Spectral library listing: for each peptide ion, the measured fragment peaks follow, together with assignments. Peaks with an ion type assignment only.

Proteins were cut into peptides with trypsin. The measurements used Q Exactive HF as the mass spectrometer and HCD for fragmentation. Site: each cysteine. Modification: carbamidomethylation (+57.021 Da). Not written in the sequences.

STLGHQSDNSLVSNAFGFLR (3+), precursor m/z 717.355
1140.520: 16 [b11]
1122.514: 17 [b11-H2O]
1027.438: 31 [b10]
1009.428: 34 [b10-H2O]
993.521: 10 [y9-NH3]
940.402: 10 [b9]
911.469: 100 [y8]
894.443: 20 [y8-NH3]
826.355: 10 [b8]
824.440: 28 [y7]
710.396: 30 [y6]
639.360: 51 [y5]
624.308: 15 [b6]
514.222: 15 [b10++]
505.218: 20 [b10-H2O++]
492.291: 32 [y4]
288.201: 9 [y2]
273.119: 12 [internal-SNA]
215.138: 14 [internal-TL]
213.159: 10 [internal-LV]
202.081: 22 [internal-NS]
201.122: 21 [internal-SL]
197.128: 9 [internal-TL-H2O]
189.086: 16 [b2]
187.143: 9 [internal-TL-CO]
187.107: 13 [internal-VS]
185.164: 18 [internal-LV-CO]
175.118: 55 [y1]
173.128: 15 [internal-SL-CO]
171.112: 18 [internal-LG]
169.096: 10 [internal-VS-H2O]
161.091: 12 [a2]
158.091: 13 [y1-NH3]
143.117: 33 [internal-LG-CO]
120.080: 75 [imm(F)]
110.071: 22 [imm(H)]
101.071: 21 [imm(Q)]
Certainty: 0.99

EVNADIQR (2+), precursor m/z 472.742
716.366: 60 [y6]
699.337: 16 [y6-NH3]
602.322: 32 [y5]
531.287: 41 [y4]
416.260: 52 [y3]
325.150: 28 [b3-H2O]
303.176: 25 [y2]
301.112: 9 [internal-NAD]
286.150: 17 [y2-NH3]
229.116: 13 [b2]
211.107: 25 [b2-H2O]
201.122: 100 [a2]
186.086: 22 [internal-NA]
175.118: 75 [y1]
158.092: 20 [y1-NH3]
112.087: 6 [imm(R-NH3)]
102.055: 26 [a1]
101.071: 22 [imm(Q)]
Certainty: 0.99

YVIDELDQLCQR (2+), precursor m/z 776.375
1289.614: 32 [y10]
1176.528: 35 [y9]
1061.501: 18 [y8]
1043.491: 3 [y8-H2O]
932.458: 21 [y7]
819.374: 30 [y6]
704.348: 25 [y5]
687.322: 6 [y5-NH3]
576.290: 10 [y4]
491.251: 3 [b4]
463.206: 18 [y3]
446.179: 3 [y3-NH3]
376.224: 3 [b3]
358.159: 15 [internal-IDE]
357.175: 4 [internal-LDQ]
303.176: 7 [y2]
263.138: 57 [b2]
245.075: 9 [internal-DE]
244.092: 8 [internal-DQ]
242.149: 3 [internal-QL]
235.143: 100 [a2]
229.117: 14 [internal-ID]
216.097: 3 [internal-DQ-CO]
213.159: 4 [internal-VI]
201.123: 5 [internal-ID-CO]
185.164: 10 [internal-VI-CO]
175.118: 20 [y1]
158.092: 4 [y1-NH3]
136.075: 93 [imm(Y)]
102.055: 4 [imm(E)]
101.071: 7 [imm(Q)]
Certainty: 0.99

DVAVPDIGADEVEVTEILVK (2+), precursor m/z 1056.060
1726.903: 17 [y16]
1514.821: 2 [y14]
1401.745: 10 [y13]
1344.723: 3 [y12]
1273.683: 5 [y11]
1158.661: 3 [y10]
1029.622: 3 [y9]
930.551: 6 [y8]
863.955: 13 [y16++]
801.503: 3 [y7]
702.437: 5 [y6]
601.394: 2 [y5]
569.255: 4 [internal-PDIGAD]
472.348: 3 [y4]
454.229: 3 [internal-PDIGA]
385.207: 9 [b4]
383.191: 4 [internal-AVPD]
359.264: 4 [y3]
357.212: 5 [a4]
357.175: 1 [internal-DIGA]
326.170: 8 [internal-PDI]
312.154: 2 [internal-VPD]
286.138: 100 [b3]
246.180: 4 [y2]
244.092: 1 [internal-GAD]
229.117: 1 [internal-DI]
215.102: 69 [b2]
213.086: 24 [internal-PD]
201.123: 2 [internal-VT]
187.107: 25 [a2]
185.091: 3 [internal-PD-CO]
171.112: 3 [internal-VA]
147.112: 5 [y1]
143.117: 7 [internal-VA-CO]
130.086: 2 [y1-NH3]
129.102: 2 [y1-H2O]
Certainty: 0.99